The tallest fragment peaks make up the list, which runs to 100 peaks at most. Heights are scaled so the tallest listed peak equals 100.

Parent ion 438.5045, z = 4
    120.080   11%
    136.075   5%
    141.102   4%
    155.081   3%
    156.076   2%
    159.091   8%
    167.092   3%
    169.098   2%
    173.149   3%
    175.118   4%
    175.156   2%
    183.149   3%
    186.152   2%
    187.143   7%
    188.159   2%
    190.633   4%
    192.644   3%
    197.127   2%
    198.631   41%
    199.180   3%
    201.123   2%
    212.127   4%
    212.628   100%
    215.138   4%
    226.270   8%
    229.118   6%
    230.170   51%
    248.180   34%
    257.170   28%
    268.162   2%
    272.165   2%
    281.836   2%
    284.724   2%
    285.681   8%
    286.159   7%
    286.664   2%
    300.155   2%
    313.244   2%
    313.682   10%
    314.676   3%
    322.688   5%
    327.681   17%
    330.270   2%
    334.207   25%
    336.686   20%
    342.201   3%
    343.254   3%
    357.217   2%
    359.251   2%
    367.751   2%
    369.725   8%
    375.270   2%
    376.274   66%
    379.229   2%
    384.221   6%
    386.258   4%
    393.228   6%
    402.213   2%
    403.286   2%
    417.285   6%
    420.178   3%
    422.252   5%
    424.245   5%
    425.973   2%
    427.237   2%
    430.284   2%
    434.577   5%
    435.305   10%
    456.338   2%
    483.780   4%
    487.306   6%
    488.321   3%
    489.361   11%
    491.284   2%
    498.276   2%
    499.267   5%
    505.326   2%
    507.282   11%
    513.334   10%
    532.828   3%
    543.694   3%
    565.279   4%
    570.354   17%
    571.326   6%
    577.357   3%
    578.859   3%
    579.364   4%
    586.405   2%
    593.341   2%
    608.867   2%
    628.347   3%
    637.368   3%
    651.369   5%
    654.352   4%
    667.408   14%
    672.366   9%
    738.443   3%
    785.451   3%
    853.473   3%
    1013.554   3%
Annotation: 120.080 imm F, 141.102 AP-CO internal, 155.081 PG internal, 169.098 AP internal, 187.143 TI-CO internal, 197.127 TI-H2O internal, 201.123 LD-CO internal, 212.628 b1++, 215.138 TI internal, 229.118 LD internal, 230.170 intact tag, 257.170 y2++, 285.681 y3++, 286.159 b2++, 300.155 LDA internal, 327.681 b3-H2O++, 334.207 y4++, 336.686 b3++, 342.201 ILD internal, 359.251 y1-NH3, 369.725 y5++, 376.274 y1, 384.221 b4-H2O++, 393.228 b4++, 424.245 b1, 427.237 y6++, 483.780 y7++, 498.276 b6-H2O++, 507.282 b6++, 513.334 y2, 570.354 y3, 654.352 b3-H2O, 667.408 y4, 672.366 b3, 738.443 y5, 785.451 b4, 853.473 y6, 1013.554 b6
Ranking:
1. [TMT6plex]-H[Carbamidomethyl]FTILDAPGHK[TMT6plex]	90%
Calculated mass: 1749.9932 Da; Error: -2.4 ppm; Cleavages seen: 10 of 10

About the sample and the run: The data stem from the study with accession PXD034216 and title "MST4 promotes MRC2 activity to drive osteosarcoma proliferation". The sample comes from Homo sapiens. The sample: strain: SaOS-2; material: osteosarcoma cells; tmt mix: MST4 overexpression and empty vector control, three replicates each. The peptides result from digestion with trypsin. Fragmentation by HCD; spectra measured on Orbitrap Fusion.